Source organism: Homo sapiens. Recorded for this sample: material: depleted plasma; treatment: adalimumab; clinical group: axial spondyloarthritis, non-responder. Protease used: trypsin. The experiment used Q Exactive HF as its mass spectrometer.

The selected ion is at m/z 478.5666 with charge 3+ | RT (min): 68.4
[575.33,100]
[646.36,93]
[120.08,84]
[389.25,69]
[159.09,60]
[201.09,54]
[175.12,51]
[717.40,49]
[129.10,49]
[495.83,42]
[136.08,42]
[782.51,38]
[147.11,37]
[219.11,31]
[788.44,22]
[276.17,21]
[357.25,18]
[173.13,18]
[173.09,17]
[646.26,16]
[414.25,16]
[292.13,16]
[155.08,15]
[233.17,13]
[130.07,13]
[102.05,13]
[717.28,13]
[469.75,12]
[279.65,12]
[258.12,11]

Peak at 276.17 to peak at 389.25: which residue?
The gap is 113.08, which matches leucine or isoleucine (L/I), residue mass 113.08.

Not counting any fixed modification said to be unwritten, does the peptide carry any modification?
No modifications to list.

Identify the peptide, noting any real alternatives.
AEMADQAAAWLTR
Estimated confidence: 0.99

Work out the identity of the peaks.
175.12 y1, 276.17 y2, 389.25 y3, 575.33 y4, 646.36 y5, 717.40 y6, 788.44 y7, 201.09 b2, 646.26 b6, 717.28 b7, 279.65 y4-NH3^2, 173.09 a2, 258.12 int(AW), 102.05 immonium E, 159.09 immonium W

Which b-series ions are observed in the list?
b2, b6 and b7.

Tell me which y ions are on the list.
y1, y2, y3, y4, y5, y6 and y7.